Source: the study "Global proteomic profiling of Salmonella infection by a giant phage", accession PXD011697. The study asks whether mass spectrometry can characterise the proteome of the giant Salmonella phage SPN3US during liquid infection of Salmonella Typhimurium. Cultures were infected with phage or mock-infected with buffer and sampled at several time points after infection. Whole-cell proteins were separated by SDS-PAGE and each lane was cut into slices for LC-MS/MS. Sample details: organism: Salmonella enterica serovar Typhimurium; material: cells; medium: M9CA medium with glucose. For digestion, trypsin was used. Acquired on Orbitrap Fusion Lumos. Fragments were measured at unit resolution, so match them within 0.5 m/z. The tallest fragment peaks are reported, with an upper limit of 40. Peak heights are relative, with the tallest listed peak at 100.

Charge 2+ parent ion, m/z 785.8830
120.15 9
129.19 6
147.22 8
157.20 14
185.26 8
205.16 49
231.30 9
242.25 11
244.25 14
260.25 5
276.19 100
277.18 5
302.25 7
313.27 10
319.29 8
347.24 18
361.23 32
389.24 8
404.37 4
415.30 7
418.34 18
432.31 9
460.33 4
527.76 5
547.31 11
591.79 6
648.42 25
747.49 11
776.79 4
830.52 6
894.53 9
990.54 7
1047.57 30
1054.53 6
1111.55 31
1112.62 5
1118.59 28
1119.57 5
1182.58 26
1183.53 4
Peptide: FGAIAGC(+57.02)M(+15.99)VTEGTIK
Confidence: almost certain, 99%
PTMs: carbamidomethylation on C7 and oxidation on M8; Formula: C67H111N17O22S2; Theoretical neutral mass: 1569.7531 Da; Explained intensity: 68%; Bond coverage: 13 of 14; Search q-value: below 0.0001; Measured neutral mass: 1569.751 Da; Order taken from the database: F1-G2
Labelled peaks:
y1-H2O: 129.19
y1: 147.22
b2: 205.16
y2-H2O: 242.25
y2: 260.25
b3: 276.19
y3: 361.23
b4: 389.24
y4: 418.34
a5: 432.31
b5: 460.33
y9 2+: 527.76
y5: 547.31
y11 2+: 591.79
y6: 648.42
y7: 747.49
prec-H2O 2+: 776.79
y8: 894.53
y9: 1054.53
y10: 1111.55
y10 isotope: 1112.62
y11: 1182.58
y11 isotope: 1183.53